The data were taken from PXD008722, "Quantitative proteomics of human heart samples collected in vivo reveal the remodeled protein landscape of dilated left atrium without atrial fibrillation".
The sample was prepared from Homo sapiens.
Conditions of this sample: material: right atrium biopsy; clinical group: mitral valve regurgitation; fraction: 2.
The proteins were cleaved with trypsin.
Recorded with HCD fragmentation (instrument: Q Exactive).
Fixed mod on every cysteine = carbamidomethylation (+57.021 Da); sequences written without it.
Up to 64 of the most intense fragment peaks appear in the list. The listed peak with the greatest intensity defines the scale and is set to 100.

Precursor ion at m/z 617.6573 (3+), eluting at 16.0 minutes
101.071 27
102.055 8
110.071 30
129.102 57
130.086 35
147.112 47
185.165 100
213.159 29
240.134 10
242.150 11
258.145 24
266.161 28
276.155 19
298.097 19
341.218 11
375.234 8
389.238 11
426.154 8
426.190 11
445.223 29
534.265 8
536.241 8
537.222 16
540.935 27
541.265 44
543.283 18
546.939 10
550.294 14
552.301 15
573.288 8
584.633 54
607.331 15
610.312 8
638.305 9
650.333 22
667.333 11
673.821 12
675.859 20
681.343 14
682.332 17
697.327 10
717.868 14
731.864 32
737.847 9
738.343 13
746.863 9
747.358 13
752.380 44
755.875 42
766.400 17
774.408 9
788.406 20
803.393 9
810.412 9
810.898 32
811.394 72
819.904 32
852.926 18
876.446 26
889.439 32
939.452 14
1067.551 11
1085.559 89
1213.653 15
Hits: {"VLQCHKPVHAEYLEK": "very strong"}
Calculated mass: 1849.9509 Da | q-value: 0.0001 | Precursor neutral mass: 1849.950 Da | Residues the ladder does not order: P7-V8
Annotation: 101.071 -> Q immonium, 102.055 -> E immonium, 110.071 -> H immonium, 129.102 -> y1-H2O, 130.086 -> y1-NH3, 147.112 -> y1, 185.165 -> a2, 213.159 -> b2, 242.150 -> internal-LQ, 258.145 -> y2-H2O, 266.161 -> internal-HK, 276.155 -> y2, 298.097 -> internal-CH, 341.218 -> b3, 389.238 -> y3, 426.154 -> internal-QCH, 426.190 -> internal-CHK, 445.223 -> y7 2+, 534.265 -> internal-PVHAE, 543.283 -> y9 2+, 546.939 -> y13 3+, 550.294 -> b9 2+, 552.301 -> y4, 584.633 -> y14 3+, 607.331 -> y10 2+, 610.312 -> a5, 638.305 -> b5, 650.333 -> b11 2+, 675.859 -> y11 2+, 681.343 -> y5, 697.327 -> internal-PVHAEY, 731.864 -> b12 2+, 746.863 -> y12-H2O 2+, 747.358 -> y12-NH3 2+, 752.380 -> y6, 755.875 -> y12 2+, 766.400 -> b6, 788.406 -> b13 2+, 810.898 -> y13-H2O 2+, 811.394 -> y13-NH3 2+, 819.904 -> y13 2+, 852.926 -> b14 2+, 876.446 -> y14 2+, 889.439 -> y7, 1067.551 -> y9-H2O, 1085.559 -> y9, 1213.653 -> y10